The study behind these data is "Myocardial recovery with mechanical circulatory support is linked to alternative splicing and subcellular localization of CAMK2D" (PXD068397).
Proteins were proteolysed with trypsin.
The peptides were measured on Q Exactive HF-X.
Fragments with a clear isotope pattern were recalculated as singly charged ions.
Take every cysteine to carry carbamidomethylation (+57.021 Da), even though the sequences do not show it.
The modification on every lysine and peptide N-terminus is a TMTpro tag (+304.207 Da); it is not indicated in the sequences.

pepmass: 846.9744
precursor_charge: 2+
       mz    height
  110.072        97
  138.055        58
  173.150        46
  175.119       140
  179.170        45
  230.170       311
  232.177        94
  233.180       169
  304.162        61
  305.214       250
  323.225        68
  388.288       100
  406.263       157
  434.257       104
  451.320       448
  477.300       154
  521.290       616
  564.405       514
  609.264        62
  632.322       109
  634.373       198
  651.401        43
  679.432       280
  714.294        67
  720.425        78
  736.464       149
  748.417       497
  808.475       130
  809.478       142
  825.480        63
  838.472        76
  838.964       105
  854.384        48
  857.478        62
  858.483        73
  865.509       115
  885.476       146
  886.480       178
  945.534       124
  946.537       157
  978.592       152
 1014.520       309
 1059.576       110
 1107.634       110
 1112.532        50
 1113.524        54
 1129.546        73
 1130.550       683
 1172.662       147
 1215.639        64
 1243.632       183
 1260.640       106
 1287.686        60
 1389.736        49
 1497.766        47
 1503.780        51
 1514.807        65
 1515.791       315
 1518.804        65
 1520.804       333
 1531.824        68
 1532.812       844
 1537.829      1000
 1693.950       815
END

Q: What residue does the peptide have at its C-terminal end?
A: The residue is lysine (K).

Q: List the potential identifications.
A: TDLNHEN[+0.9840]LK
P(correct): 99%

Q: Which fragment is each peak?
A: 521.29 [b2], 564.41 [y2], 748.42 [b4], 451.32 [y1], 1014.52 [b6], 679.43 [y3], 305.21 [tag ion], 634.37 [b3], 406.26 [b1], 1172.66 [y7], 885.48 [b5], 808.48 [y4], 945.53 [y5], 1059.58 [y6], 110.07 [imm H], 720.43 [a4], 1129.55 [b7], 857.48 [a5], 1287.69 [y8]

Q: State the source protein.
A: Creatine kinase M-type (CKM, P06732), residues 108 to 116.

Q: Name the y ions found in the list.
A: y1, y2, y3, y4, y5, y6, y7 and y8.